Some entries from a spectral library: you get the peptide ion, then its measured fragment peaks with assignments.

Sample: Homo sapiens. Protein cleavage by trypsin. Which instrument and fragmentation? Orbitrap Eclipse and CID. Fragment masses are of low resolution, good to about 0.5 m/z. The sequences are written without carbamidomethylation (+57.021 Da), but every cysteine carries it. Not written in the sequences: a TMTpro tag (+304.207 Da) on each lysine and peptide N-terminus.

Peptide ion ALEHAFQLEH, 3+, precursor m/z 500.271
    156.12 [74] <y1+>
    182.06 [36]
    230.12 [42]
    364.24 [31]
    378.31 [432] <b4++>
    380.16 [259] <y3-H2O+>
    381.16 [35] <y3-H2O+ isotope>
    398.25 [32] <y3+>
    399.49 [27]
    403.10 [26]
    409.80 [109]
    413.76 [259] <b5++>
    432.95 [25]
    441.22 [128] <y7++>
    449.85 [22]
    451.30 [49]
    452.32 [34]
    453.43 [33]
    464.33 [29]
    467.46 [63]
    473.39 [33]
    477.37 [30]
    478.27 [25]
    480.13 [34]
    482.13 [158]
    483.03 [46]
    485.07 [37]
    486.22 [22]
    487.40 [103] <b6++>
    488.48 [66]
    489.28 [41]
    490.53 [40]
    491.40 [1000]
    494.19 [84]
    519.32 [24]
    524.46 [29]
    526.25 [28] <y4+>
    537.48 [22]
    550.52 [25]
    551.45 [232] <b7++>
    565.56 [24]
    594.05 [34]
    607.96 [220] <b8++>
    618.32 [267] <b3+>
    619.38 [54] <b3+ isotope>
    620.38 [324]
    621.33 [50]
    658.44 [97]
    663.50 [41]
    671.05 [40]
    672.46 [914] <b9++>
    673.31 [201]
    674.23 [55]
    744.35 [187] <y6+>
    745.37 [64] <y6+ isotope>
    755.37 [25] <b4+>
    770.46 [81]
    771.40 [21]
    818.45 [153]
    819.46 [31]
    826.44 [40] <b5+>
    827.47 [32]
    828.50 [25]
    844.52 [21]
Probability correct: 99%

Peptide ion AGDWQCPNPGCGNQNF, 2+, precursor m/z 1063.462
    548.32 [68] <b3+>
    579.26 [44] <y5+>
    734.44 [86] <b4+>
    739.29 [58] <y6+>
    858.47 [47]
    861.54 [38]
    862.46 [528] <b5+>
    863.46 [223] <b5+ isotope>
    864.40 [40]
    865.48 [109]
    875.36 [47] <y8-H2O+>
    876.37 [120] <y8-NH3+>
    877.36 [64] <y8-NH3+ isotope>
    893.38 [781] <y8+>
    894.39 [532] <y8+ isotope>
    895.44 [58]
    915.10 [59]
    924.18 [280]
    925.17 [53]
    972.71 [126]
    973.36 [42]
    981.22 [213]
    982.06 [63]
    1004.29 [38]
    1008.57 [39]
    1009.60 [51]
    1014.76 [50]
    1019.68 [56]
    1022.47 [528] <b6+>
    1023.45 [270] <b6+ isotope>
    1024.19 [88]
    1027.81 [43]
    1031.35 [104]
    1032.24 [121]
    1033.04 [40]
    1035.64 [58]
    1036.75 [60]
    1038.05 [46]
    1041.28 [63]
    1045.67 [130]
    1046.58 [83]
    1047.40 [41]
    1087.44 [66] <y10-NH3+>
    1104.44 [386] <y10+>
    1105.45 [232] <y10+ isotope>
    1106.45 [40]
    1233.57 [1000] <b8+>
    1234.58 [681] <b8+ isotope>
    1235.57 [106]
    1247.39 [47] <y11-NH3+>
    1264.47 [359] <y11+>
    1265.46 [256] <y11+ isotope>
    1266.44 [70]
    1370.64 [53] <b10-NH3+>
    1387.55 [62] <b10+>
    1392.62 [49] <y12+>
    1393.54 [48] <y12+ isotope>
    1461.77 [70]
    1547.69 [126] <b11+>
    1548.68 [108] <b11+ isotope>
    1579.68 [43]
    1718.76 [56] <b13+>
    1719.74 [44] <b13+ isotope>
    1751.69 [43]
Probability correct: 99%